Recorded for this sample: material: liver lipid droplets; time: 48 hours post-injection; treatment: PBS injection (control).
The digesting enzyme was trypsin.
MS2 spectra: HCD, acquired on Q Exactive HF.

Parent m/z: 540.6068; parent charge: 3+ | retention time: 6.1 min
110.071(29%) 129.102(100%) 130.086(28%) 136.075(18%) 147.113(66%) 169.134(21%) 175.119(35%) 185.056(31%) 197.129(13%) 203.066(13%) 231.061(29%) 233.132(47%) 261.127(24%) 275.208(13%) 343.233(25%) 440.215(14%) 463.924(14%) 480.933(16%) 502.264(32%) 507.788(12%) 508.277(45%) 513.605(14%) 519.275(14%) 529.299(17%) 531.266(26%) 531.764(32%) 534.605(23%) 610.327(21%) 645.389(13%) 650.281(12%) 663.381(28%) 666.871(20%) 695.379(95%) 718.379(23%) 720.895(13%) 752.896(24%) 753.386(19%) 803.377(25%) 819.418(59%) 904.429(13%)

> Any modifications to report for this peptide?
The answer is yes: deamidation on N2 and oxidation on M9.

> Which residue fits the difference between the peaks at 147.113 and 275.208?
The residue mass of lysine (K) is 128.095, which matches the gap of 128.095.

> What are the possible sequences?
#1 DN(deam)GIRPSSM(ox)EQLKK: probable, 95%

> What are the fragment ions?
y1: 147.113
y2: 275.208
y5: 645.389
y10^2: 610.327
y11^2: 666.871
y12^2: 695.379
y12^3: 463.924
y13^2: 752.896
y13^3: 502.264
b2: 231.061
y1-18: 129.102
y1-17: 130.086
y12-64^2: 663.381
y13-64^2: 720.895
a2: 203.066
prec-64^3: 519.275
prec-18^3: 534.605